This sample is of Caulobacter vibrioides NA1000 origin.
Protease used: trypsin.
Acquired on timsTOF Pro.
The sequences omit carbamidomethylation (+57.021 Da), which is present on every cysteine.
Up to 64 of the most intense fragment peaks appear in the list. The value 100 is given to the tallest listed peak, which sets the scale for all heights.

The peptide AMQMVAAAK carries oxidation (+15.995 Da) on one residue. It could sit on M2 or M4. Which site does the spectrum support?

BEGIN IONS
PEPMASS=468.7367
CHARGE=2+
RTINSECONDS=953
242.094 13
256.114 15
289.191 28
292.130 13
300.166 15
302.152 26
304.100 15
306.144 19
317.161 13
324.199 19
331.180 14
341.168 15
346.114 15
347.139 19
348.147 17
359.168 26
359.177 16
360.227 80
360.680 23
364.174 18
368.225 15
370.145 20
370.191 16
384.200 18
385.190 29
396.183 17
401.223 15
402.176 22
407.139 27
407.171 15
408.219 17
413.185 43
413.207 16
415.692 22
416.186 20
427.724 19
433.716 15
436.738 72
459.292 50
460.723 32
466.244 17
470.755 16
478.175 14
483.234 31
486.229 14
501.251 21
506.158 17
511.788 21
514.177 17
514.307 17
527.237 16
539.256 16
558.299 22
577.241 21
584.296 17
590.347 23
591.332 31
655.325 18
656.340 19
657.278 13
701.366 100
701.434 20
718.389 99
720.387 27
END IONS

The observation of b3 at 347.139 and y7 at 718.389 is consistent with M2 and inconsistent with M4. site: M2 | peptide: AM(ox)QMVAAAK.

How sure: near certain, 99%
Marked peaks:
  289.191 y3
  302.152 internal MVA
  347.139 b3
  359.177 internal QMV
  360.227 y4
  407.139 internal M(ox)QM
  436.738 prec-CH4SO^2
  459.292 y5
  478.175 b4
  577.241 b5
  655.325 b7-CH4SO
  701.366 y7-NH3
  718.389 y7